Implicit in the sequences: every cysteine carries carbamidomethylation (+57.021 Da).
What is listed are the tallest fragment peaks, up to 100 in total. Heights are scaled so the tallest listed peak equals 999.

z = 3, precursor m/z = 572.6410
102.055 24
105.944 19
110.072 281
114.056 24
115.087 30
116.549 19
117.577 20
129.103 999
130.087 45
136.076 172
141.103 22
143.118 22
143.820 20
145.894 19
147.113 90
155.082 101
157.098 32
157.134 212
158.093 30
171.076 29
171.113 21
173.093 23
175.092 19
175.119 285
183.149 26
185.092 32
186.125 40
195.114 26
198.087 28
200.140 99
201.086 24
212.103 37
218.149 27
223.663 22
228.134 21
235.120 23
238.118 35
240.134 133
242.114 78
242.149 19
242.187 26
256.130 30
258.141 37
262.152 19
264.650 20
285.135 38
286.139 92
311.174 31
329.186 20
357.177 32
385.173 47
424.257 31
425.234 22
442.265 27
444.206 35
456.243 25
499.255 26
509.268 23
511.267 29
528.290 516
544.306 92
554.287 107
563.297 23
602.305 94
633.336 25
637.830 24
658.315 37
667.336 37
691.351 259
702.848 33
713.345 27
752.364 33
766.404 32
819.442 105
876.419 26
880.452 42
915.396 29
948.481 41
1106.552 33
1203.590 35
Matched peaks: y1 +R 175.119 | y5 528.290 | y5++ 264.650 | y6 +Y 691.351 | y7 +K 819.442 | y8 +E 948.481 | y10 +SA 1106.552 | y11 +P 1203.590 | y11++ 602.305 | y12++ +A 637.830 | y14++ +KE 766.404 | b4 442.265 | y1-NH3 158.093 | y5-NH3 511.267 | y5-NH3++ 256.130 | b4-H2O 424.257 | b4-NH3 425.234 | b9-NH3 880.452 | a2 157.134 | int EAPS 385.173 | immonium E 102.055 | immonium Y 136.076
Likeliest peptide: ALKEAPSAEKYPNAAR
Match confidence: confident, 99%
Modifications: none
Calculated monoisotopic mass: 1714.9002 Da
Precursor mass error: +0.5 ppm
Protein match: Elongation factor 1-beta (NCU06035, Q7S4F0)
Species: Neurospora crassa
Neutral mass: 1714.901 Da

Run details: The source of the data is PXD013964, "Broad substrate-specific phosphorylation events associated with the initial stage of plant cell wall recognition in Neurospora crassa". Source organism: Neurospora crassa. The digest was prepared with trypsin. The instrument in this experiment was Q Exactive.